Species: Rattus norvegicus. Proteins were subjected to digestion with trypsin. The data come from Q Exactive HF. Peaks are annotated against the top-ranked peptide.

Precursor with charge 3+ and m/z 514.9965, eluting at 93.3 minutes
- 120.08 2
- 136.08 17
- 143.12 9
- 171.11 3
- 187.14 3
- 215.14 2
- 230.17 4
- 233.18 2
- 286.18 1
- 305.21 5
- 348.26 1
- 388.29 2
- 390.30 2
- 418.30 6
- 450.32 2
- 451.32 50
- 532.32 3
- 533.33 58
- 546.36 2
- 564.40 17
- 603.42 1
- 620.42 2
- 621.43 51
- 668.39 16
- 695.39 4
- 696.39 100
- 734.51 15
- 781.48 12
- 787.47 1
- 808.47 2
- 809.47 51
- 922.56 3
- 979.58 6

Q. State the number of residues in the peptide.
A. Peptide length = 8 residues.

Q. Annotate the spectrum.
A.
Imm-Y: 136.08
int(LG-28): 143.12
int(LG): 171.11
cleaved tag: 305.21
a(1): 390.30
b(1): 418.30
y(1): 451.32
b(2): 533.33
y(2): 564.40
y(3)-18: 603.42
y(3): 621.43
a(3): 668.39
b(3): 696.39
y(4): 734.51
a(4): 781.48
b(4): 809.47
b(5): 922.56
b(6): 979.58

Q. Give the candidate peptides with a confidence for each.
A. [+304.2071]-LDYILGLK[+304.2071]
Est. probability: 0.99

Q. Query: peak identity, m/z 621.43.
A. The annotation at m/z 621.43 is y(3), which stands for the last 3 residues (GLK), charge 1+.

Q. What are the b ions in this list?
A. b1, b2, b3, b4, b5 and b6.

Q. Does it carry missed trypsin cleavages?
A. No, none.

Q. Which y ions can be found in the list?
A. y1, y2, y3 and y4.